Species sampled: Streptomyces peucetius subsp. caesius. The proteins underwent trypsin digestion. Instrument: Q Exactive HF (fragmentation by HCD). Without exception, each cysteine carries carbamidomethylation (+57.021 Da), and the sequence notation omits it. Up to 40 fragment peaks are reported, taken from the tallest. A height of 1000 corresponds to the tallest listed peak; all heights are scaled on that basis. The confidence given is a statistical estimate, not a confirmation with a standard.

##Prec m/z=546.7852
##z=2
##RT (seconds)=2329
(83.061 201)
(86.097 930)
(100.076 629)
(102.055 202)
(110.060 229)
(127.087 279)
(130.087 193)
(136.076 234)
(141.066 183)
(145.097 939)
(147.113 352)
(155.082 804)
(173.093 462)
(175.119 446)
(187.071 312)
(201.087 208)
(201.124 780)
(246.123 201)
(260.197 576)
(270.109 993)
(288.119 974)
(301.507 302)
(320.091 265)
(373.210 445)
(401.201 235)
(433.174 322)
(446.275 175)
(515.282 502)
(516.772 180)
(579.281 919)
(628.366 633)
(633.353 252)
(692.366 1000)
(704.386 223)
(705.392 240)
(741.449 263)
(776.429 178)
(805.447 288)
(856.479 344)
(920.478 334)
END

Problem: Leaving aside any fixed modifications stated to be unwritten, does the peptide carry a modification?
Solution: Yes. The peptide carries the following: oxidation on M7.

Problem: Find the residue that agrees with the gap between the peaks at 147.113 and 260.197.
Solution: The gap is 113.084, which matches leucine or isoleucine (L/I), residue mass 113.084.

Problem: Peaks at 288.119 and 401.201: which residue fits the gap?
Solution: gap=113.082; residue=leucine or isoleucine (L/I); residue mass=113.084

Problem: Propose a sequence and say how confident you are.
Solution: ATDILGM[Oxidation]DIK
Confidence: very high, 99%

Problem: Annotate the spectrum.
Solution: 86.097 -> imm. L/I | 130.087 -> y1-17 | 145.097 -> a2 | 147.113 -> y1 | 155.082 -> b2-18 | 173.093 -> b2 | 260.197 -> y2 | 270.109 -> b3-18 | 288.119 -> b3 | 320.091 -> int(GM[Oxidation]D) | 373.210 -> a4 | 401.201 -> b4 | 433.174 -> int(LGM[Oxidation]D) | 515.282 -> y5-64 | 579.281 -> y5 | 628.366 -> y6-64 | 692.366 -> y6 | 741.449 -> y7-64 | 805.447 -> y7 | 856.479 -> y8-64 | 920.478 -> y8